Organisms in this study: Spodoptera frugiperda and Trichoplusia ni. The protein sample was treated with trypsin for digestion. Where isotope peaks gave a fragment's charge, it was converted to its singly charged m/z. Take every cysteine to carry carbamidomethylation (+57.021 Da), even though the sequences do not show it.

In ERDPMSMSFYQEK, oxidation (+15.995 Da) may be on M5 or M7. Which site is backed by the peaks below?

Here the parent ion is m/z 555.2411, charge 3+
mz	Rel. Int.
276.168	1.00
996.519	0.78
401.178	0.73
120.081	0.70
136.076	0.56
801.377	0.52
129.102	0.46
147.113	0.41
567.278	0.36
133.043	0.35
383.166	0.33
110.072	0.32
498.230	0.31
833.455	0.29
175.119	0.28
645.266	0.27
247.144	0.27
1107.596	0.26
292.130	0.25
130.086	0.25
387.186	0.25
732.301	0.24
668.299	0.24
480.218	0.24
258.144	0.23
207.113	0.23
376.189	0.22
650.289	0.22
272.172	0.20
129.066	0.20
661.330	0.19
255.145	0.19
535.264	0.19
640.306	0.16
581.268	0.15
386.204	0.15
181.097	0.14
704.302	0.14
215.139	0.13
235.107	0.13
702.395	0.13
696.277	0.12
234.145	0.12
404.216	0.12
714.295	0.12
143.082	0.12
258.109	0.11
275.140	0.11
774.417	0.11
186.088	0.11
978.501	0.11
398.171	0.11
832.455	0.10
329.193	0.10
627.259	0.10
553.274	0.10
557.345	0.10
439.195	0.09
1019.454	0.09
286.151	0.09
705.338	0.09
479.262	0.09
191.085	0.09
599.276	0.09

ERDPM(+15.99)SMSFYQEK, modified at M5. The signal assigned to b(5) at 645.266, b(6) at 732.301 and y(8) at 1019.454 is compatible with M5 and not with M7.

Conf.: very strong
Assignments: 401.178 = b(3), 120.081 = imm(F), 136.076 = imm(Y), 801.377 = y(6), 129.102 = y(1)-H2O, 147.113 = y(1), 567.278 = y(4), 383.166 = b(3)-H2O, 498.230 = b(4), 645.266 = b(5), 292.130 = internal-YQ, 130.086 = y(1)-NH3, 387.186 = y(3)-NH3, 732.301 = b(6), 668.299 = b(6)-CH4SO, 480.218 = b(4)-H2O, 258.144 = y(2)-H2O, 207.113 = internal-SF-CO, 581.268 = b(5)-CH4SO, 386.204 = y(3)-H2O, 704.302 = a(6), 235.107 = internal-SF, 404.216 = y(3), 714.295 = b(6)-H2O, 258.109 = internal-QE, 275.140 = y(4)-H2O(2+), 398.171 = internal-SFY, 627.259 = b(5)-H2O, 439.195 = internal-FYQ, 1019.454 = y(8), 286.151 = b(2)